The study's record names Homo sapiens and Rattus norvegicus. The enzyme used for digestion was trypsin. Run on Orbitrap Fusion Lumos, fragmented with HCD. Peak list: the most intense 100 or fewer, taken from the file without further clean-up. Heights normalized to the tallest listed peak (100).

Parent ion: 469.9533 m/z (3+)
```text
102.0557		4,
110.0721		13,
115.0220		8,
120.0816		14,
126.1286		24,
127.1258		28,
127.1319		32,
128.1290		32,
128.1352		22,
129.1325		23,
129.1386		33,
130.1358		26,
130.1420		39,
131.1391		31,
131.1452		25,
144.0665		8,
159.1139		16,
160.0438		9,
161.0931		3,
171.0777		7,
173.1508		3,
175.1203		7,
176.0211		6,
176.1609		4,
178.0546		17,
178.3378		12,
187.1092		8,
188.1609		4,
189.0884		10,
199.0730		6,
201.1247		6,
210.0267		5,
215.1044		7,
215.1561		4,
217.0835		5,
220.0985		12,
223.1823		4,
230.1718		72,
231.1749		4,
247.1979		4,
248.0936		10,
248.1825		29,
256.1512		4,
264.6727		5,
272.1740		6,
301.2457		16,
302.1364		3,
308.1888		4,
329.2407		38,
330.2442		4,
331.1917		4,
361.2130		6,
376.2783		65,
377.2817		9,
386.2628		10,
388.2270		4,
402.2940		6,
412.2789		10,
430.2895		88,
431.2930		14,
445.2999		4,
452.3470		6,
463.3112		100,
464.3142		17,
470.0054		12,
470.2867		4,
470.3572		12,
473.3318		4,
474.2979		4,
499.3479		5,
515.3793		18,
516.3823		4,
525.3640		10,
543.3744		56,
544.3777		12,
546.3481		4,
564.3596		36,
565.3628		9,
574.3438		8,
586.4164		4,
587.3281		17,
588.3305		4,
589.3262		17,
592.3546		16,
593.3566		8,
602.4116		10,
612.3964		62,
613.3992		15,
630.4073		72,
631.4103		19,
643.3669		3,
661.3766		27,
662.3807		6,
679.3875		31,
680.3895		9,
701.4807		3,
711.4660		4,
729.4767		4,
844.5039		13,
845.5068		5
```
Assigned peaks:
- y2, 463.31
- b2, 430.29
- intact tag, 230.17
- b4, 630.41
- y1, 376.28
- b4-H2O, 612.40
- b3, 543.37
- reporter, 130.14
- b1, 329.24
- y3, 564.36
- reporter, 129.14
- reporter, 128.13
- reporter, 127.13
- y4, 679.39
- reporter, 131.14
- reporter, 127.13
- y4-H2O, 661.38
- reporter, 130.14
- reporter, 131.15
- reporter, 126.13
- reporter, 129.13
- reporter, 128.14
- b4 isotope, 631.41
- a3, 515.38
- y2 isotope, 464.31
- internal-SV-CO, 159.11
- a1, 301.25
- b4-H2O isotope, 613.40
- b2 isotope, 431.29
- b6, 844.50
- b3 isotope, 544.38
- b3-H2O, 525.36
- a4, 602.41
- internal-TS, 189.09
- b2-H2O, 412.28
- y1 isotope, 377.28
- y4 isotope, 680.39
- y3 isotope, 565.36
- internal-SV, 187.11
- internal-TS-H2O, 171.08
- internal-VD, 215.10
- internal-DT-H2O, 199.07
- y4-H2O isotope, 662.38
- a2, 402.29
- internal-IS, 201.12
- internal-DT, 217.08
- b6 isotope, 845.51
- y2-H2O, 445.30
- b5-H2O, 711.47
- y3-H2O, 546.35
- b5, 729.48
- a3 isotope, 516.38
- b1 isotope, 330.24
- intact tag isotope, 231.17
- y4-H2O++, 331.19
- internal-TS-CO, 161.09
- internal-SVD, 302.14
- a5, 701.48
Likeliest peptide: [TMT6plex]-VTISVDTSK[TMT6plex], secure
Formula: C56[13C]8H112N12[15N]2O20 | Monoisotopic mass: 1406.8386 Da | Explained intensity: 79% | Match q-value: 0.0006 | Residues whose order the peaks leave open: none